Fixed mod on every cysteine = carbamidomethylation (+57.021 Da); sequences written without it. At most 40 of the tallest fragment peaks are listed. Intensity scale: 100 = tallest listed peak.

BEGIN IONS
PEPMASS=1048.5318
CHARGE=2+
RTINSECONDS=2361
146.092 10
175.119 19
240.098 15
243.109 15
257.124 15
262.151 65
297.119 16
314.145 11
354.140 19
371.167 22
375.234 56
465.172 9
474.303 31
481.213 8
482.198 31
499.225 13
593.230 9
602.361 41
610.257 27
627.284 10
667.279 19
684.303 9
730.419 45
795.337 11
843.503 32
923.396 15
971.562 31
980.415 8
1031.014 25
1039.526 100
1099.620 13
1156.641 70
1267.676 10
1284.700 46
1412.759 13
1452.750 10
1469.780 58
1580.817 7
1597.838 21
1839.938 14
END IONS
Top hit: QQGGQQGQQGQQLQQVISR
Probability correct: 99%
Mods: none
Explained intensity: 95%
Species: Brassica napus
Annotation: 175.119 -> y1, 262.151 -> y2, 375.234 -> y3, 474.303 -> y4, 602.361 -> y5, 730.419 -> y6, 843.503 -> y7, 971.562 -> y8, 1099.620 -> y9, 1156.641 -> y10, 1284.700 -> y11, 1412.759 -> y12, 1469.780 -> y13, 1597.838 -> y14, 1839.938 -> y17, 257.124 -> b2, 314.145 -> b3, 371.167 -> b4, 499.225 -> b5, 627.284 -> b6, 684.303 -> b7, 1267.676 -> y11-NH3, 1452.750 -> y13-NH3, 1580.817 -> y14-NH3, 240.098 -> b2-NH3, 297.119 -> b3-NH3, 354.140 -> b4-NH3, 481.213 -> b5-H2O, 482.198 -> b5-NH3, 610.257 -> b6-NH3, 667.279 -> b7-NH3, 795.337 -> b8-NH3, 923.396 -> b9-NH3, 980.415 -> b10-NH3, 1039.526 -> p-H2O++, 243.109 -> int QGG

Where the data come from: Conditions of this sample: organism: Brassica napus; material: rapeseed protein isolate; extract: alkaline extraction, acid precipitation, soluble at pH 7.2, ultrafiltration 3 kDa. Digest: trypsin. Mass spectrometer: Orbitrap Exploris 480. Fragmentation method: HCD.